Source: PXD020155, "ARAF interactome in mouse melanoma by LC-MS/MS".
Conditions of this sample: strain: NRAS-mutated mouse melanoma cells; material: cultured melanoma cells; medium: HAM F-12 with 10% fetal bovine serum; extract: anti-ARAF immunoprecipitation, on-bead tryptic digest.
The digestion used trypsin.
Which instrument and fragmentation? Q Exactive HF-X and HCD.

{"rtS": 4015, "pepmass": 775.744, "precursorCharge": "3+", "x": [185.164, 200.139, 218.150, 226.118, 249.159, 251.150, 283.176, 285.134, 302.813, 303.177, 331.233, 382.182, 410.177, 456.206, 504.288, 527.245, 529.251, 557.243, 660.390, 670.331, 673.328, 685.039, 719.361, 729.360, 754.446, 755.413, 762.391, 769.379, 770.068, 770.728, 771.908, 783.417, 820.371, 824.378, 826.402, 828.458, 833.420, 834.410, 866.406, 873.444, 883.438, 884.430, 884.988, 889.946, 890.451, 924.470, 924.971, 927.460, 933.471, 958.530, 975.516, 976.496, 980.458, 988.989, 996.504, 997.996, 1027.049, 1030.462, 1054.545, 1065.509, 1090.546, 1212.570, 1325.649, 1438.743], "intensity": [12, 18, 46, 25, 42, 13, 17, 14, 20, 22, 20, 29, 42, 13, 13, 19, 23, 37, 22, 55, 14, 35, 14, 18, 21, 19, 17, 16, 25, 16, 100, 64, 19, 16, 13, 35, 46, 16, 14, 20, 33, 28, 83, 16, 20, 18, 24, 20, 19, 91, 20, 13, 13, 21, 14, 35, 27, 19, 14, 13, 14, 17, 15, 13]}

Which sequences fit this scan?
SGQHFLIPQRADSLDLSELAK, 0.99

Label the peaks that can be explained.
mz,ion
218.15,y2
331.23,y3
660.39,y6
975.52,y9
1090.55,y10
771.91,y14²⁺
828.46,y15²⁺
884.99,y16²⁺
958.53,y17²⁺
1027.05,y18²⁺
685.04,y18³⁺
410.18,b4
557.24,b5
670.33,b6
783.42,b7
719.36,b13²⁺
833.42,b15²⁺
889.95,b16²⁺
933.47,b17²⁺
998.00,b18²⁺
1054.55,b19²⁺
200.14,y2-H2O
924.47,b17-H2O²⁺
924.97,b17-NH3²⁺
988.99,b18-H2O²⁺
382.18,a4
529.25,a5
755.41,a7
770.07,prec-NH3³⁺
226.12,internal PQ
285.13,internal HF
890.45,b16²⁺ 13C